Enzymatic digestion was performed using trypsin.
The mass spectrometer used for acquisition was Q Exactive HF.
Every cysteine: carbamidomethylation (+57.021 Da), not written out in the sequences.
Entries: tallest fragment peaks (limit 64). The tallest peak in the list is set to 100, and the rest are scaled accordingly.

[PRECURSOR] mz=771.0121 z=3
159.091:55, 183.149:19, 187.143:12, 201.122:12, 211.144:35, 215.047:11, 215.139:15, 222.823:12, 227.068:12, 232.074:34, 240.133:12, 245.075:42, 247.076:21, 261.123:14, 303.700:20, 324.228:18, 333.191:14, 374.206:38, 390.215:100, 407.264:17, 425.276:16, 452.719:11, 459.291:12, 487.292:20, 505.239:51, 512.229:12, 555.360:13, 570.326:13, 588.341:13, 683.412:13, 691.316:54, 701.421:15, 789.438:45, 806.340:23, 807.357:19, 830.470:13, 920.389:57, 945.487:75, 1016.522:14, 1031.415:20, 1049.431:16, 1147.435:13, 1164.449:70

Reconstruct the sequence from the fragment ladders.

With a charge of 3+, the precursor at m/z 771.0121 amounts to 2310.014 Da as a neutral molecule.

y series (read from the C-terminus; start 19.018, water plus a proton):
y2 333.191: +314.173 = a gap that could be K + W
y3 390.215: +57.024 = G
y4 505.239: +115.024 = D
y5 691.316: +186.077 = W
y6 806.340: +115.024 = D
y7 920.389: +114.049 = N
y8 1049.431: +129.042 = E
y9 1164.449: +115.018 = D
Remaining mass between the last y ion and MH+: 1146.57 = an unassigned stretch

b ions in order from the N-terminus, measured from a proton (1.007):
b2 261.123: +260.116 = a gap that could be L/I + M(+15.99), or P + Y
b3 374.206: +113.083 = L/I
b4 487.292: +113.086 = L/I
b5 588.341: +101.049 = T
b6 701.421: +113.080 = L/I
b7 830.470: +129.049 = E
b8 945.487: +115.017 = D
b9 1016.522: +71.035 = A

Between the cleavages of b 1016.522 and y 1164.449, by the precursor mass: 131.06 = M

That gives <260.116>LLTLEDAMDENDWDG<314.173>; these steps do not settle the rest. Mass does not tell L from I, so L stands for either.

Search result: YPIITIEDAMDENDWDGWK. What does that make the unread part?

YP weighs 260.116, for the gap of 260.116.
WK weighs 314.174, for the gap of 314.173.
Peptide mass: 2310.015 Da (calculated).

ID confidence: high
Fragment assignments: 159.09 -> Imm-W | 183.15 -> internal PI-CO | 187.14 -> internal IT-CO | 211.14 -> internal PI | 215.14 -> internal IT | 227.07 -> internal ED-H2O | 245.08 -> internal ED | 247.08 -> internal MD | 261.12 -> b2+ | 324.23 -> internal PII | 333.19 -> y2+ | 374.21 -> b3+ | 390.22 -> y3+ | 425.28 -> internal PIIT | 487.29 -> b4+ | 505.24 -> y4+ | 570.33 -> b5-H2O+ | 588.34 -> b5+ | 683.41 -> b6-H2O+ | 691.32 -> y5+ | 701.42 -> b6+ | 806.34 -> y6+ | 830.47 -> b7+ | 920.39 -> y7+ | 945.49 -> b8+ | 1016.52 -> b9+ | 1031.42 -> y8-H2O+ | 1049.43 -> y8+ | 1147.44 -> y9-NH3+ | 1164.45 -> y9+